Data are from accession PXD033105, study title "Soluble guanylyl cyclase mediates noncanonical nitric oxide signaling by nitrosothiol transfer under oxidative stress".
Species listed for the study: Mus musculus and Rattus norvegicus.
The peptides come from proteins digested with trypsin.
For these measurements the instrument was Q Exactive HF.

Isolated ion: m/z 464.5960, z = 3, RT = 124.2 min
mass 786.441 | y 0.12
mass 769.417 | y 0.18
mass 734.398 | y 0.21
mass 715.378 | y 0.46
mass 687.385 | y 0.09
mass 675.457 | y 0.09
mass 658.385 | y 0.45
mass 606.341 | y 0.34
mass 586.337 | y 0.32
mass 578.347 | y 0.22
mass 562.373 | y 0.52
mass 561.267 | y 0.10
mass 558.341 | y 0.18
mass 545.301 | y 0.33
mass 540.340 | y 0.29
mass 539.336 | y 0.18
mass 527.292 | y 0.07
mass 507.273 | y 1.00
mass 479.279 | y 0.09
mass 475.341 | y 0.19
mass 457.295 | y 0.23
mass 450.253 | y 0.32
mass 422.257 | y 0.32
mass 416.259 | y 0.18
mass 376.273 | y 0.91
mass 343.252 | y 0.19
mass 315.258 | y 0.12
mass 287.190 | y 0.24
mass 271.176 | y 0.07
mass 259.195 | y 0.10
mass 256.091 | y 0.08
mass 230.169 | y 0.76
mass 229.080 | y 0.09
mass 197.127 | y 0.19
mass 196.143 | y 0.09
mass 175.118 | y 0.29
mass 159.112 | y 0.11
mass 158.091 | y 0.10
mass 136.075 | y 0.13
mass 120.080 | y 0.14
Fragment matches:
175.118: y1 +R
416.259: y3 +QI
545.301: y4 +E
658.385: y5 +I
786.441: y6 +Q
287.190: b1 +(+229.16)-G
450.253: b2 +Y
507.273: b3 +G
606.341: b4 +V
734.398: b5 +Q
158.091: y1-NH3
271.176: y2-NH3
527.292: y4-H2O
769.417: y6-NH3
259.195: a1
422.257: a2
479.279: a3
578.347: a4
136.075: immonium Y
230.169: cleaved tag
Putative peptide: (+229.16)-GYGVQIEQIR
Chance of being right: 99%
Other possibilities: none in contention
PTMs: a TMT 6/10/11-plex tag on the N-terminus; Calculated mass: 1390.7772 Da; Intensity explained: 55%; Stretches of unproven order: Q8-I9